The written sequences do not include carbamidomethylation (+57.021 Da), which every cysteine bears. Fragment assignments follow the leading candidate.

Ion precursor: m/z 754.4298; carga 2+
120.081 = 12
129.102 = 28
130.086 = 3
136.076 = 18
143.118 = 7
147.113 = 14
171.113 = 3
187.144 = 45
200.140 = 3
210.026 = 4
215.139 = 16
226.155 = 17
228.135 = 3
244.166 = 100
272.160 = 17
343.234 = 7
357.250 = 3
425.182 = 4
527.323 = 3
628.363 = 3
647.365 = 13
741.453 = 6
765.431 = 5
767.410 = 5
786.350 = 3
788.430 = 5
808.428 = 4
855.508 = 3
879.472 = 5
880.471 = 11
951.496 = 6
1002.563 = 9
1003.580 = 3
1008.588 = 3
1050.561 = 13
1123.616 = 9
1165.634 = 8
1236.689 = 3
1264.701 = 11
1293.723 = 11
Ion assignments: imm. F 120.081 | y1-H2O 129.102 | y1-NH3 130.086 | imm. Y 136.076 | int. IG-CO 143.118 | y1 147.113 | int. IG 171.113 | a2 187.144 | int. IN-CO 200.140 | b2 215.139 | y2-H2O 226.155 | int. IN 228.135 | y2 244.166 | b3 272.160 | y3 343.234 | int. NFY 425.182 | b6 628.363 | y11²⁺ 647.365 | b7 741.453 | y6 767.410 | b9 1002.563 | y8 1008.588 | y9 1123.616 | b10 1165.634 | y10 1236.689 | b11 1264.701 | y11 1293.723
Interpretation: TIGIDKINFYVPK
Estimated probability: 50%
Other candidates: TLGIDKINFYVPK [50%]
Leucine and isoleucine cannot be told apart here.
Neutral mass: 1506.845 Da

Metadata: The sample was prepared from Staphylococcus aureus. Experimental condition: material: cytoplasmic proteins; method: label-free nanoLC-MS/MS. The peptides come from proteins digested with trypsin.